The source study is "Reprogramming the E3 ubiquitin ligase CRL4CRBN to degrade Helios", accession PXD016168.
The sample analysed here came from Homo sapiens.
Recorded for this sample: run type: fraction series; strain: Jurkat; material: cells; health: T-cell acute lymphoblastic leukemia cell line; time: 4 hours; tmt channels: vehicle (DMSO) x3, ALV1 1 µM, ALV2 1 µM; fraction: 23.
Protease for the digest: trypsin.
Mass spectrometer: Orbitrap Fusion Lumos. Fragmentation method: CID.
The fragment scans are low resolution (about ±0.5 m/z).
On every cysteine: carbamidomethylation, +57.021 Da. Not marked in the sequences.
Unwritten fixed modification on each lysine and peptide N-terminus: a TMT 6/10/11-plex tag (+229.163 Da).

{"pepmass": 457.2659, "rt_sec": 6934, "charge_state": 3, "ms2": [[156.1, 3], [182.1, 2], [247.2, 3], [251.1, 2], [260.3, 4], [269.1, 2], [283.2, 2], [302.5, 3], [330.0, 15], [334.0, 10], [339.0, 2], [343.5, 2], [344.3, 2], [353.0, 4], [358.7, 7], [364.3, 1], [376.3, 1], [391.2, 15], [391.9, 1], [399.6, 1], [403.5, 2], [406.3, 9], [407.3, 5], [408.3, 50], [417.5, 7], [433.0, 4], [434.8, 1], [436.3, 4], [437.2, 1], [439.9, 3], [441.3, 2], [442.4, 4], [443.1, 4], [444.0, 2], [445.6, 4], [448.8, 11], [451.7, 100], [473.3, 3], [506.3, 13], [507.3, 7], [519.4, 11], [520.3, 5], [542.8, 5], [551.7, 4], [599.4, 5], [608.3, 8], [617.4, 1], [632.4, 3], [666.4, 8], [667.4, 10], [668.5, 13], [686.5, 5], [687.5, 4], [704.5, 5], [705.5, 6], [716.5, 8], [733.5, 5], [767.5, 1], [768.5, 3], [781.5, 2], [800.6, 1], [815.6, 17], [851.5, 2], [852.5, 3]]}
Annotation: y1 156.1; y3 406.3; y4 519.4; y4++ 260.3; y5 666.4; y5++ 334.0; y6 767.5; y7++ 433.0; b2 506.3; b4 704.5; b5 851.5; b4-H2O 686.5; p-H2O+++ 451.7
Top hit: IYPTFLHLH
Conf.: confident
Lower-ranked matches: -
Modifications: only the fixed ones; Chemical formula: C65[13C]4H101N14[15N]O14; Matched intensity: 39%; Bonds covered: 6 of 8; Protein: FACT complex subunit SSRP1 (SSRP1, Q08945); Position in protein: 218-226; Species: Homo sapiens; Termini: one end was not made by the enzyme